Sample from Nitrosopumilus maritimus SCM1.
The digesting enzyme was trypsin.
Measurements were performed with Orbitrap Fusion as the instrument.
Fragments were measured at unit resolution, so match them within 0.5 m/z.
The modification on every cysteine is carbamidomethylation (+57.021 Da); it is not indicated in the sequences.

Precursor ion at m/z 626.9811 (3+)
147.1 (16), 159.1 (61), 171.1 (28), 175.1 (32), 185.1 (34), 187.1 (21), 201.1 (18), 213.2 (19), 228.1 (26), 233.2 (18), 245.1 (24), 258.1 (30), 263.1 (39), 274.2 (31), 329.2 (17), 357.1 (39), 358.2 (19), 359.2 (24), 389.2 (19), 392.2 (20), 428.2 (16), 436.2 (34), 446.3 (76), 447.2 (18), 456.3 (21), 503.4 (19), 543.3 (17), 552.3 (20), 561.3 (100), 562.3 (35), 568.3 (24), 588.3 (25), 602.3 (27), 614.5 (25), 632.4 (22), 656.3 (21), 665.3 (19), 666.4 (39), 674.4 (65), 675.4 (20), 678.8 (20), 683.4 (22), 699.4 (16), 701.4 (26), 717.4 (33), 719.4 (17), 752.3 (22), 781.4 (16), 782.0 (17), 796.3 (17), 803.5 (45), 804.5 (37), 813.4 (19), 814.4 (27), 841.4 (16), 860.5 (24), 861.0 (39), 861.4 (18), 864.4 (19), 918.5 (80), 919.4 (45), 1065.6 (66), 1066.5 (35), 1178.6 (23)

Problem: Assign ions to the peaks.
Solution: 159.1: b2, 175.1: y1, 228.1: b3-H2O or y2-H2O, 359.2: y3, 446.3: y4, 447.2: y4 isotope, 503.4: b5, 561.3: y5, 562.3: y5 isotope, 602.3: b6, 674.4: y6, 675.4: y6 isotope, 683.4: b7-H2O, 701.4: b7, 717.4: b13++, 803.5: y7, 814.4: b8, 861.0: y15++, 918.5: y8, 919.4: y8 isotope, 1065.6: y9, 1066.5: y9 isotope, 1178.6: y10

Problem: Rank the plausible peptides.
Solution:
#1 ASSPCVVIFDELDSLAR (confidence 0.99)

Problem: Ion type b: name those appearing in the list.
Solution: b2, b5, b6, b7, b8 and b13.

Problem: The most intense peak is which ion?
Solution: m/z 561.3 is assigned as y5, that is, the last 5 residues (DSLAR), charge 1+.

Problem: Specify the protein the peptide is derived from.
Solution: AAA family ATPase, CDC48 subfamily (Nmar_1223, A9A5W4), residues 543 to 559.

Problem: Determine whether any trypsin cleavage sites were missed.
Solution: It has none.